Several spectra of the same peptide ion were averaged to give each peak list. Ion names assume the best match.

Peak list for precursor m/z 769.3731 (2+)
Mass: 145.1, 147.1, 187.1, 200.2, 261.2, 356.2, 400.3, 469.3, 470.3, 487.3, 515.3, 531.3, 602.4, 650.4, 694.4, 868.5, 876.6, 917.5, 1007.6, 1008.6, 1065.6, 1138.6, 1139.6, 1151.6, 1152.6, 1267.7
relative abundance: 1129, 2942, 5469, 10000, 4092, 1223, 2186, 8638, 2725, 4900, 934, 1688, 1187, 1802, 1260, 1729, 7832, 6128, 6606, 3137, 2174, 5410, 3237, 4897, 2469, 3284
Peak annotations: [(147.1, "y1 +K"), (261.2, "y2 +N"), (487.3, "y4 +EP"), (876.6, "y7 +YLL"), (1007.6, "y8 +M"), (1138.6, "y9 +M"), (1267.7, "y10 +E"), (200.2, "b3 +AAG"), (400.3, "b5 +AE"), (531.3, "b6 +M"), (469.3, "y4-H2O"), (1008.6, "y8 M+1"), (1139.6, "y9 M+1")]
Putative peptide: AAGAEMMYLLEPNK [98%]
Modified residues: none
Monoisotopic mass: 1536.7316 Da
Explained intensity: 66%
Cleavages seen: 8 of 13
Order taken from the database: A1-G3, Y8-L10, E11-P12

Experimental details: The sample originates from Zea mays. For these spectra the fragmentation method was HCD. The fragment scans are low resolution (about ±0.5 m/z).